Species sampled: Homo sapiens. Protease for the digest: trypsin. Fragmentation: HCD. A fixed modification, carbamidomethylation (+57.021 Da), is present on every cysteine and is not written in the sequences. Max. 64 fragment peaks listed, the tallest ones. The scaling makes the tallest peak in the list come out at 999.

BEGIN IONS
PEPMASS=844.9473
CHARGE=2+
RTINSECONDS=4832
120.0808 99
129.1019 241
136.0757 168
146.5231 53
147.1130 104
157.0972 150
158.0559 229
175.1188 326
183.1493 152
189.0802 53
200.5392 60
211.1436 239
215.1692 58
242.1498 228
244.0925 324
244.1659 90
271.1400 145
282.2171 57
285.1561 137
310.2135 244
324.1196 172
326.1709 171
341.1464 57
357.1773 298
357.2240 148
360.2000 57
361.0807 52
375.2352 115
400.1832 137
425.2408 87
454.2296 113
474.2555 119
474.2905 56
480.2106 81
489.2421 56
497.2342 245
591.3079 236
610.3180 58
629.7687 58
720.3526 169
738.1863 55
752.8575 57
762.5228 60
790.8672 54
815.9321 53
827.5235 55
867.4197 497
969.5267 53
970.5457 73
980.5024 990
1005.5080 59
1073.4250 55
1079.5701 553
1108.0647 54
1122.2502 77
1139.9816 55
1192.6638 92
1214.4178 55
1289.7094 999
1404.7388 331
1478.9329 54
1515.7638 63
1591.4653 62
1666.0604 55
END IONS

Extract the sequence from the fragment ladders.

Precursor record: m/z 844.9473 | charge 2+ | neutral mass 1687.880 Da.

From the C-terminus, the y series, with water plus one proton (19.018) as its origin:
y1 175.1188: +156.1010 = R
y3 375.2352: +200.1164 = a gap (could be L/I + S, or T + V, in either order)
y5 591.3079: +216.0727 = a gap (could be D + T, or E + S, in either order)
y6 720.3526: +129.0447 = E
y7 867.4197: +147.0671 = F
y8 980.5024: +113.0827 = L/I
y9 1079.5701: +99.0677 = V
y10 1192.6638: +113.0937 = L/I
y11 1289.7094: +97.0456 = P
y12 1404.7388: +115.0294 = D
Remaining mass between the last y ion and MH+: 284.15 = a gap (could be Q + R, in either order)

In the b series, reading runs from the N-terminus and begins at a proton (1.007):
b? 157.0972: +156.0899 = a gap (could be R, or G + V, in either order)
b? 285.1561: +128.0589 = Q
b? 400.1832: +115.0271 = D
b? 497.2342: +97.0510 = P
b? 610.3180: +113.0838 = L/I

Putting the steps together: <156.0899>QDPLVLFE<216.0727><200.1164>R. This is not a full sequence. I and L are not distinguished.

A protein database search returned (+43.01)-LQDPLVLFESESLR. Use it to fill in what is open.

156.0899 = (+43.01)-L (calculated 156.090)
216.0727 = SE (calculated 216.075)
200.1164 = SL (calculated 200.116)
Peptide mass: 1687.878 Da (calculated).

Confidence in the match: near certain
Ions assigned: immonium F at 120.0808, a1 at 129.1019, b1 at 157.0972, y1 at 175.1188, internal PL-CO at 183.1493, internal PL at 211.1436, internal QD at 244.0925, b2 at 285.1561, internal PLV at 310.2135, internal DPL at 326.1709, internal QDP at 341.1464, y3-H2O at 357.2240, y3 at 375.2352, b3 at 400.1832, internal DPLV at 425.2408, internal QDPL at 454.2296, b4-NH3 at 480.2106, b4 at 497.2342, y5 at 591.3079, b5 at 610.3180, y6 at 720.3526, y7 at 867.4197, y8 at 980.5024, y9 at 1079.5701, y10 at 1192.6638, y11 at 1289.7094, y12 at 1404.7388, y13-NH3 at 1515.7638